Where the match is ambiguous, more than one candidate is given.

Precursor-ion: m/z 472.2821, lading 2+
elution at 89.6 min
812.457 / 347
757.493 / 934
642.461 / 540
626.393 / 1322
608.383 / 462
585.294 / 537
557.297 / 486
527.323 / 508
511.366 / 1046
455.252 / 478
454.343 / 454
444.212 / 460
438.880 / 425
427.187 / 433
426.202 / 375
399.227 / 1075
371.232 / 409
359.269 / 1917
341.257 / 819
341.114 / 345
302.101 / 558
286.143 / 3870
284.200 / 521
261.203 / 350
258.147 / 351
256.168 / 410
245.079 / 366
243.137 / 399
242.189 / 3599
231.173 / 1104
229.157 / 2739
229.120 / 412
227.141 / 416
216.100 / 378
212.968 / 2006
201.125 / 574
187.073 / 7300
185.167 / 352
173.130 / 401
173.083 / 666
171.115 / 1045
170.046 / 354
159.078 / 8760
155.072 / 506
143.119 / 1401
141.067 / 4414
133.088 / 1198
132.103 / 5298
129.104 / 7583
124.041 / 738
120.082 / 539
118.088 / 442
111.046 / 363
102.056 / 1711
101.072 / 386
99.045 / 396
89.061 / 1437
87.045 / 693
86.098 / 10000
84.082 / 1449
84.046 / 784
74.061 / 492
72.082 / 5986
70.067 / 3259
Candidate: GEDGLLKVL - uncertain, 55% / DAVLGEKVL - uncertain, 45%
The evidence is split between these peptides.
Fragment matches (best match): immonium V = 72.082 | immonium E-H2O = 84.046 | immonium K-NH3 = 84.082 | immonium L/I = 86.098 | immonium E = 102.056 | y(1) = 132.103 | GL-CO internal = 143.119 | a(2) = 159.078 | GL internal = 171.115 | b(2) = 187.073 | y(2) = 231.173 | LK internal = 242.189 | ED internal = 245.079 | GLL internal = 284.200 | DGL internal = 286.143 | b(3) = 302.101 | b(4)-H2O = 341.114 | y(3)-H2O = 341.257 | y(3) = 359.269 | DGLL internal = 399.227 | y(4)-H2O = 454.343 | a(6) = 557.297 | b(6) = 585.294 | y(6) = 642.461 | y(7) = 757.493 | b(8) = 812.457

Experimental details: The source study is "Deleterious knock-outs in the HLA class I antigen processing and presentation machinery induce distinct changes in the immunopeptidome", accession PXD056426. Origin (species): Homo sapiens. Recorded for this sample: strain: HAP1; material: cultured cells; extract: HLA class I immunopeptides (W6/32 immunoprecipitation). No protease was added before measurement. Peptides were fragmented with HCD and the spectra were recorded on Q Exactive HF.